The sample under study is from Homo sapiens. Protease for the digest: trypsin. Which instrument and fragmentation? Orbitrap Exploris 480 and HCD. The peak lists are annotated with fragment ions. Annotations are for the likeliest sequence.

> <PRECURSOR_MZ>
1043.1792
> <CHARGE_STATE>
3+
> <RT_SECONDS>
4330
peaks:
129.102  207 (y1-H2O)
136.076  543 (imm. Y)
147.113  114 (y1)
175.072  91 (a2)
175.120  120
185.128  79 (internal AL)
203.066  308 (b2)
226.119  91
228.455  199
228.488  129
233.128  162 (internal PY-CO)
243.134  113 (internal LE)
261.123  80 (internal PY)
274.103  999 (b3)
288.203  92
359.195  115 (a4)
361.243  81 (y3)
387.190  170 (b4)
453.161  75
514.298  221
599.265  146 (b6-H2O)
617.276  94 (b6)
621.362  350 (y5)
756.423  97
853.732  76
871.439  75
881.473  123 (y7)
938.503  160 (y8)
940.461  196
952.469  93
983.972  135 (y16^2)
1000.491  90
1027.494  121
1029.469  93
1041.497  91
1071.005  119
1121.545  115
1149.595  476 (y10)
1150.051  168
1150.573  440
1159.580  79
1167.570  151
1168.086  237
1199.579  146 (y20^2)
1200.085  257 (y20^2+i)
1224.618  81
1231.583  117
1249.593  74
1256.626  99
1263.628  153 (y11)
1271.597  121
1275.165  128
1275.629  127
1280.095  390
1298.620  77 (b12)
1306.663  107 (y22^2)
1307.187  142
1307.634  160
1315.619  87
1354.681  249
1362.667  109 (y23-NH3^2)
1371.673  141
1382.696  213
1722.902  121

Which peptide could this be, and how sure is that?
SDALETLGFLNHYQM(ox)KNPNGPYPYTLK
Reliability: secure, 99%
Likely interfering peptide: SSYDLGYTAAYTSYAPYGTSSSPANNEPEKEDLEPEIR, 4+, precursor 1043.97. Ions: y1 175.12, y2 288.20, b4 453.16, y4 514.30, y6 756.42, y8 1000.49, y11 1354.68